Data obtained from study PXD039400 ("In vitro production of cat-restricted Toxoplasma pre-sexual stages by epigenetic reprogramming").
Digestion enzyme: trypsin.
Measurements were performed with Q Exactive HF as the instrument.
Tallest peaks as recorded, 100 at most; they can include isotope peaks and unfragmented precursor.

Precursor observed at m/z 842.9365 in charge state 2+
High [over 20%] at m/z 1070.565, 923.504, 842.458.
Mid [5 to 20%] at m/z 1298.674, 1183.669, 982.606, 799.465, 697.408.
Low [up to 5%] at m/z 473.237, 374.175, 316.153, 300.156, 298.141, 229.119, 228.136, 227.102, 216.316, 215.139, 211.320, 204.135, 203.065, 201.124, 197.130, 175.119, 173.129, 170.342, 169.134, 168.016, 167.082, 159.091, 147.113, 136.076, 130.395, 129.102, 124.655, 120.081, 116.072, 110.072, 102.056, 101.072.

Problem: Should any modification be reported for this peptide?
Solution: No, there is none to report.

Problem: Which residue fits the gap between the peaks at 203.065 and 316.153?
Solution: The residue mass of leucine or isoleucine (L/I) is 113.084, which matches the gap of 113.088.

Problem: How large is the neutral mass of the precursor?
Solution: The calculation (m/z − 1.00728) × 2 returns 1683.858 Da.

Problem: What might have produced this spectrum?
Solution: SDIADLFPEFVYLR
Assignment confidence: secure
Alternatives: none

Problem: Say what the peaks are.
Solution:
102.056,immonium E
120.081,immonium F
136.076,immonium Y
175.119,y(1)
201.124,internal DI-CO
203.065,b(2)
227.102,internal PE
229.119,internal DI
298.141,b(3)-H2O
300.156,internal DIA
316.153,b(3)
374.175,internal FPE
697.408,y(5)
923.504,y(7)
1070.565,y(8)
1183.669,y(9)
1298.674,y(10)

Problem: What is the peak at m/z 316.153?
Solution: m/z 316.153: b(3), the first 3 residues (SDI), charge 1+.

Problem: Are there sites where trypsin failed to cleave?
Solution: None.

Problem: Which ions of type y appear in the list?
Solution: y1, y5, y7, y8, y9 and y10.

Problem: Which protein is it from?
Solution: ubiquitinyl hydrolase 1 (BN1205_101000, A0A0F7VAU1, Toxoplasma gondii), residues 1040 to 1053; it is shared, with other genes numbering 1.